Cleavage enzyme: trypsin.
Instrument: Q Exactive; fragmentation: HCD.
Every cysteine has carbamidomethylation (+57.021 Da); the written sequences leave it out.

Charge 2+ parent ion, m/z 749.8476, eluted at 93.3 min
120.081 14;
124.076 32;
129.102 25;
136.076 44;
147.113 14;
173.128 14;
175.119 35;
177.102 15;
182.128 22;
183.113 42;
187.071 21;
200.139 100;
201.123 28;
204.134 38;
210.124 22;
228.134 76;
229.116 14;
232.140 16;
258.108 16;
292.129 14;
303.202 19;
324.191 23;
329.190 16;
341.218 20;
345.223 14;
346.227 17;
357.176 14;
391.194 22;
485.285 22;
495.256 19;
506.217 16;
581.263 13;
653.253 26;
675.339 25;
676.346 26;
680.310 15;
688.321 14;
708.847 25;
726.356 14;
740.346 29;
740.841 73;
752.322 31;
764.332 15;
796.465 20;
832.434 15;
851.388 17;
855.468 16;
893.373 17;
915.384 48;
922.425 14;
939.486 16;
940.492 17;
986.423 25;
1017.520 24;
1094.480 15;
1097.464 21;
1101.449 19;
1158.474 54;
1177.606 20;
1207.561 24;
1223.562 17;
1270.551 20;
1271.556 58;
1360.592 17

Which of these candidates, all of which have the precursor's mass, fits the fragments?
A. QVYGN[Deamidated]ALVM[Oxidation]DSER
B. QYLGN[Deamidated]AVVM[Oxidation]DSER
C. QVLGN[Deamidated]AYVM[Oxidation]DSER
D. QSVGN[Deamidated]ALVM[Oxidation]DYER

C.

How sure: confident
Annotated peaks:
175.12: y1
391.19: y3
506.22: y4
653.25: y5
752.32: y6
915.38: y7
986.42: y8
1101.45: y9
1158.47: y10
1271.56: y11
228.13: b2
341.22: b3
688.32: y6-CH4SO
851.39: y7-CH4SO
922.43: y8-CH4SO
1094.48: y10-CH4SO
1207.56: y11-CH4SO
210.12: b2-H2O
324.19: b3-NH3
495.26: b5-H2O
200.14: a2
740.84: precursor-H2O^2
187.07: int(N[Deamidated]A)
357.18: int(LGN[Deamidated]A)
136.08: imm Y